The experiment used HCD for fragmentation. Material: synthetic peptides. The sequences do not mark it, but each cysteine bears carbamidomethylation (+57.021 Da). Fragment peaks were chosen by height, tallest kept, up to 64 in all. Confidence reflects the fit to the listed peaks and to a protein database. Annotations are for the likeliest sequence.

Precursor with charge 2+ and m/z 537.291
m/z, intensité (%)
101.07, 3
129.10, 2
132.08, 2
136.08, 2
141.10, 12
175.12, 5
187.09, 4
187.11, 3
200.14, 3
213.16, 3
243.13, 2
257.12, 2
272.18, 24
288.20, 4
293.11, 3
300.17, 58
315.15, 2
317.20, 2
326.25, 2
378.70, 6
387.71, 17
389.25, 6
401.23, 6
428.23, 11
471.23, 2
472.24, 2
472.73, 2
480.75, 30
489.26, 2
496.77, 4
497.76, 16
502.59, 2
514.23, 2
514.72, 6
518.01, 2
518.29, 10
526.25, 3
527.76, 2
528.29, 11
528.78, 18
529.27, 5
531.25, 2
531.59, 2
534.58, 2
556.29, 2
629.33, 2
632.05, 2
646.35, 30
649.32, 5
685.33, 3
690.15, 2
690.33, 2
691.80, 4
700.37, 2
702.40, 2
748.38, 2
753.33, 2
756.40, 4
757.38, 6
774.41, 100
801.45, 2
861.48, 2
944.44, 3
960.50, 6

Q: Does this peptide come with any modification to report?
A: The answer is no.

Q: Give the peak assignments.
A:
774.41 y6
300.17 b2
480.75 y7++
646.35 y5
272.18 a2
528.78 precursor-NH3++
387.71 y6++
428.23 b3
528.29 precursor-H2O++
518.29 y4
378.70 y6-H2O++
757.38 y6-NH3
389.25 y3
175.12 y1
756.40 y6-H2O
288.20 y2
685.33 b5
101.07 imm Q
472.24 y7-NH3++
556.29 b4
257.12 internal-QQ
315.15 internal-WQ
629.33 y5-NH3

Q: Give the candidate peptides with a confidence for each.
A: LWQQETLR
Probability correct: 0.99

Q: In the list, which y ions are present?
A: y1, y2, y3, y4, y5, y6 and y7.

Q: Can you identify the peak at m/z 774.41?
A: The peak at m/z 774.41 is the ion y6, which here means the last 6 residues (QQETLR), charge 1+.